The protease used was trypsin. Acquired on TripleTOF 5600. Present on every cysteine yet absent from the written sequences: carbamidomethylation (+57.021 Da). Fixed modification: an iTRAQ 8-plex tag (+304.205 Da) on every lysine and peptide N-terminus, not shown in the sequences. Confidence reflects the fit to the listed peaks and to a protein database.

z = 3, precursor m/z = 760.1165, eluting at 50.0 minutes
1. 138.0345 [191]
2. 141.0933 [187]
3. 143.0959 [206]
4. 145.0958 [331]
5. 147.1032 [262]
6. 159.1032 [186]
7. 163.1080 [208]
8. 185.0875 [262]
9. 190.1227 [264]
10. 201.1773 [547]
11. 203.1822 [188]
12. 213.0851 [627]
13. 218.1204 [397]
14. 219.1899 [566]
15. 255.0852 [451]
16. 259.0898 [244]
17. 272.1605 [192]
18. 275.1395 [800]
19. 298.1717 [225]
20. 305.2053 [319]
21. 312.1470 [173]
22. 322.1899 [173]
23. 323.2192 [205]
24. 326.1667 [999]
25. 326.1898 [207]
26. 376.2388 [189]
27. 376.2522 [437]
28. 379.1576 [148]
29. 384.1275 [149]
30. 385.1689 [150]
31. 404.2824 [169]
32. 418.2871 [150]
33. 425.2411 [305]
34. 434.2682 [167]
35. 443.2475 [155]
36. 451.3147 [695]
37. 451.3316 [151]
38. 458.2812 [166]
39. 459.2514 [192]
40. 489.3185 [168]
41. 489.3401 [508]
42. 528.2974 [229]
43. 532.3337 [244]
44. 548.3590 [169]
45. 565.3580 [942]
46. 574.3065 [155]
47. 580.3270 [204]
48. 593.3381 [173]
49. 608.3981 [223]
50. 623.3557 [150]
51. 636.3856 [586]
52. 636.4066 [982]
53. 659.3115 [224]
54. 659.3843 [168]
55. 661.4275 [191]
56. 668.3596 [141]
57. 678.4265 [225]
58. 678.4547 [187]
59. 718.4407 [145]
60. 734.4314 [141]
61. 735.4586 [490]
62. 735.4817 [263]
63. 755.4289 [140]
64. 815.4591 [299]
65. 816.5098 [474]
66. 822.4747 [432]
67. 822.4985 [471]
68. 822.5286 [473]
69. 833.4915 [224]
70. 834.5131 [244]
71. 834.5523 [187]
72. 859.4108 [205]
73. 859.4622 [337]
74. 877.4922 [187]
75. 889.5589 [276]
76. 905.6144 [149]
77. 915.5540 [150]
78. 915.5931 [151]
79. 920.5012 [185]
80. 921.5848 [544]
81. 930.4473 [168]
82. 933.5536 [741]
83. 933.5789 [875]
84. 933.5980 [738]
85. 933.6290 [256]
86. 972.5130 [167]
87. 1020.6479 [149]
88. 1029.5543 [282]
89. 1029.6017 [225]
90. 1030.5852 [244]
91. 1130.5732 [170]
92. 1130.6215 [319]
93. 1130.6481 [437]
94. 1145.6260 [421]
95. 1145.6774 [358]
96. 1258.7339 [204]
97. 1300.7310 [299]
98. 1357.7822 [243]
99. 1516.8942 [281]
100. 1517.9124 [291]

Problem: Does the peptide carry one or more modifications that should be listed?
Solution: Nope.

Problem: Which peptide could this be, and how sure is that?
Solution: ALFPTVPDLVVSGINK (confidence 0.99)

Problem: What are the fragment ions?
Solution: 451.3147 y1 | 565.3580 y2 | 678.4547 y3 | 735.4586 y4 | 822.4985 y5 | 921.5848 y6 | 1020.6479 y7 | 376.2522 b1 | 489.3401 b2 | 636.4066 b3 | 834.5131 b5 | 933.5789 b6 | 1145.6774 b8 | 1258.7339 b9 | 1357.7822 b10 | 661.4275 y3-NH3 | 718.4407 y4-NH3 | 816.5098 b5-H2O | 915.5540 b6-H2O | 608.3981 a3 | 425.2411 internal VPDL

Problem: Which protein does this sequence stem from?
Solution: Survival protein SurE-like phosphatase/nucleotidase domain-containing protein (Ahy_A05g024975, A0A445D7M5), residues 139 to 154 (not unique: other genes encoding it, 1).

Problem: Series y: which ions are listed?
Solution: y1, y2, y3, y4, y5, y6 and y7.